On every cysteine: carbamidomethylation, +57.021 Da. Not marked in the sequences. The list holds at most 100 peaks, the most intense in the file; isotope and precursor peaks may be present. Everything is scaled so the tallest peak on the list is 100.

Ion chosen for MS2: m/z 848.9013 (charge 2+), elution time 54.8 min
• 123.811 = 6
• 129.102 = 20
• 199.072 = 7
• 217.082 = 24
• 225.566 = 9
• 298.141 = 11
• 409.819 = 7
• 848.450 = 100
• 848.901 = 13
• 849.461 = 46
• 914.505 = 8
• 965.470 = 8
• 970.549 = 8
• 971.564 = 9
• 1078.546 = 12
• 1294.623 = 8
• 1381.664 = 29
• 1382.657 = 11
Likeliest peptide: DTVSSELSDEDMLKK, probability 90%
Monoisotopic mass: 1695.7873 Da | Precursor error: +0.4 ppm | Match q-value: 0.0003 | From protein: Galactokinase (LOC101267552, A0A3Q7EEN4) | Protein's organism: Solanum lycopersicum | Observed mass: 1695.788 Da | Order not shown by the fragments: D1-T2, S5-E6, S8-K15
Fragment ions:
1381.664	y12
217.082	b2
129.102	y1-H2O
848.901	prec²⁺
1078.546	y9
298.141	b3-H2O
1382.657	y12 iso1
965.470	y8
1294.623	y11
199.072	b2-H2O

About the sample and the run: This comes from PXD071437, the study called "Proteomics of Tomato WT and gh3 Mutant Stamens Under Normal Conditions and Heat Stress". Sample: Solanum lycopersicum. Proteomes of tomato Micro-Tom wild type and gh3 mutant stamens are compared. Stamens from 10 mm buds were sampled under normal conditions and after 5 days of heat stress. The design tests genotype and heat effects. Sample details: strain: Micro-Tom; material: stamens from 10 mm floral buds. Protein digestion was performed with trypsin. Analysis was carried out on Q Exactive.